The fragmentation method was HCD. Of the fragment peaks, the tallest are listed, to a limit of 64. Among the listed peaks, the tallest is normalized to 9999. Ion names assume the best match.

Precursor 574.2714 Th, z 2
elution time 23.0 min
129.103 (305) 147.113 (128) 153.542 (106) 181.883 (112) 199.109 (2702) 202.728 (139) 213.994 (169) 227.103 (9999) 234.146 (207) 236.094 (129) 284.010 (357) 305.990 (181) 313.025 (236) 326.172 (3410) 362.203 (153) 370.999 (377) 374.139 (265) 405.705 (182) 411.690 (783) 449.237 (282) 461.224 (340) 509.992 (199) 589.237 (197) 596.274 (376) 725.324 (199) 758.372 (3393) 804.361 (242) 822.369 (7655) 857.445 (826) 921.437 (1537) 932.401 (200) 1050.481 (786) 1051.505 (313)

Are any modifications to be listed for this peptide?
Yes, modified as follows: oxidation on M6.

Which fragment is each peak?
147.113 → y1
234.146 → y2
362.203 → y3
449.237 → y4
596.274 → y5
822.369 → y7
411.690 → y7 2+
921.437 → y8
461.224 → y8 2+
1050.481 → y9
227.103 → b2
326.172 → b3
129.103 → y1-H2O
758.372 → y7-CH4SO
804.361 → y7-H2O
857.445 → y8-CH4SO
199.109 → a2
374.139 → internal PEM[Oxidation]

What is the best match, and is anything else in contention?
PEVPEM[Oxidation]SQSK (almost certain, 99%)

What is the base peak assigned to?
Ion: b2. m/z: 227.103. Corresponds to the first 2 residues (PE), charge 1+.

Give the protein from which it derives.
Uncharacterized protein C1orf87 (C1orf87, Q8N0U7), residues 411 to 420.

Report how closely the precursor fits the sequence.
Computed m/z 574.2686, giving +4.8 ppm error.